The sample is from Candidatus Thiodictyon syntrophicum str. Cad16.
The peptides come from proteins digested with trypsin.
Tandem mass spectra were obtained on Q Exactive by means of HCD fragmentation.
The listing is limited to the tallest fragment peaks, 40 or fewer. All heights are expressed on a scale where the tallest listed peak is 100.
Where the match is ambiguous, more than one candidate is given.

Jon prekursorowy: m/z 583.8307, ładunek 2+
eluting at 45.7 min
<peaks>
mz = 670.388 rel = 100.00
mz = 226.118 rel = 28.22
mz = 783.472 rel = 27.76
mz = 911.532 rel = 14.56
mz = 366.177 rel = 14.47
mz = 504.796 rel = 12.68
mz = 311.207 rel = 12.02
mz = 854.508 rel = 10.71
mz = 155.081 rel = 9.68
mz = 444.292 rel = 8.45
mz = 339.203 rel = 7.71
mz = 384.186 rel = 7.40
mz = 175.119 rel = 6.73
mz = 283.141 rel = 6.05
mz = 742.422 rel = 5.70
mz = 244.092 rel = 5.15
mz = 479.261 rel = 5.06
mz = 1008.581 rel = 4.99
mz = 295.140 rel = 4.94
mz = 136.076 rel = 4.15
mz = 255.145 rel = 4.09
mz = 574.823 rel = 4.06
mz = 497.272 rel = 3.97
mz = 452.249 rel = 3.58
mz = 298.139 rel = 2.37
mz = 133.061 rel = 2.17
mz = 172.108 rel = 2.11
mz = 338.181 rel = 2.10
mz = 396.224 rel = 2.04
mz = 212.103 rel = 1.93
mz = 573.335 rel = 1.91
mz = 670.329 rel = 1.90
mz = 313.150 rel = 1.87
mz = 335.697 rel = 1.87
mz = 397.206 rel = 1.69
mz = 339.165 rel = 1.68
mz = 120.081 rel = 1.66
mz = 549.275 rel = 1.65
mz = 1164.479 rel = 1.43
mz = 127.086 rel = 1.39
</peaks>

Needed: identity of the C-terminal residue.
R (arginine).

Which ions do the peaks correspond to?
175.119 y1, 444.292 y4, 573.335 y5, 670.388 y6, 335.697 y6++, 783.472 y7, 854.508 y8, 911.532 y9, 1008.581 y10, 504.796 y10++, 313.150 b4, 384.186 b5, 497.272 b6, 295.140 b4-H2O, 366.177 b5-H2O, 479.261 b6-H2O, 574.823 p-H2O++, 127.086 int(GP-CO), 155.081 int(GP), 212.103 int(GPG), 226.118 int(PGA), 283.141 int(GPGA), 298.139 int(PEA), 339.203 int(PGAL), 397.206 int(PEAV)

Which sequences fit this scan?
TGPGALPEAVVR
Estimated confidence: 99%
Alternative assignments: none close

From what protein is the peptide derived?
Glutamate synthase (THSYN_22505, A0A2K8UD26), residues 306 to 317.

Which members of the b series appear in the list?
b4, b5 and b6.

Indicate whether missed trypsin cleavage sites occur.
No, none.

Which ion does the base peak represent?
That's y6 at m/z 670.388, in other words the last 6 residues (PEAVVR), charge 1+.